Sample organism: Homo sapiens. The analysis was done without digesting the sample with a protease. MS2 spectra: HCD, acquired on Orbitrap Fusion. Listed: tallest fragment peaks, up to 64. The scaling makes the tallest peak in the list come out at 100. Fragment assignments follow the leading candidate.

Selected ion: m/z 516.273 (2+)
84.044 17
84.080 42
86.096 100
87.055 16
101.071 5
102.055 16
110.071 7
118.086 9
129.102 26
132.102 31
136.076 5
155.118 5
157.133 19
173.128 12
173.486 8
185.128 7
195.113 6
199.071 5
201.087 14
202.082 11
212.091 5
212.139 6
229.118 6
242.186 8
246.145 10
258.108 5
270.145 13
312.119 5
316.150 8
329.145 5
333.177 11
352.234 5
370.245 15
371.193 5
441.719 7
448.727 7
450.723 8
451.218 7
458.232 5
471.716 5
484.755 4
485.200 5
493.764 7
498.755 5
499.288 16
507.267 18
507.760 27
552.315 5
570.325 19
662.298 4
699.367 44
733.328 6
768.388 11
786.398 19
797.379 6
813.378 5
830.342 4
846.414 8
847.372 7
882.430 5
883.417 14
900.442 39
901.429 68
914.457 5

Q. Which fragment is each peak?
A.
| m/z | ion |
|---|---|
| 132.102 | y_1 |
| 246.145 | y_2 |
| 333.177 | y_3 |
| 662.298 | y_6 |
| 242.186 | b_2 |
| 370.245 | b_3 |
| 499.288 | b_4 |
| 570.325 | b_5 |
| 699.367 | b_6 |
| 786.398 | b_7 |
| 900.442 | b_8 |
| 450.723 | b_8^2 |
| 229.118 | y_2-NH3 |
| 316.150 | y_3-NH3 |
| 352.234 | b_3-H2O |
| 552.315 | b_5-H2O |
| 768.388 | b_7-H2O |
| 882.430 | b_8-H2O |
| 883.417 | b_8-NH3 |
| 441.719 | b_8-H2O^2 |
| 507.267 | precursor-H2O^2 |
| 507.760 | precursor-NH3^2 |
| 201.087 | EA internal |
| 202.082 | SN internal |
| 258.108 | QE internal |
| 329.145 | QEA internal |
| 371.193 | LQE internal |
| 84.044 | imm E-H2O |
| 84.080 | imm K-NH3 |
| 86.096 | imm L/I |
| 87.055 | imm N |
| 101.071 | imm Q |
| 102.055 | imm E |

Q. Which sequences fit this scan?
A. KLQEAESNL [0.99]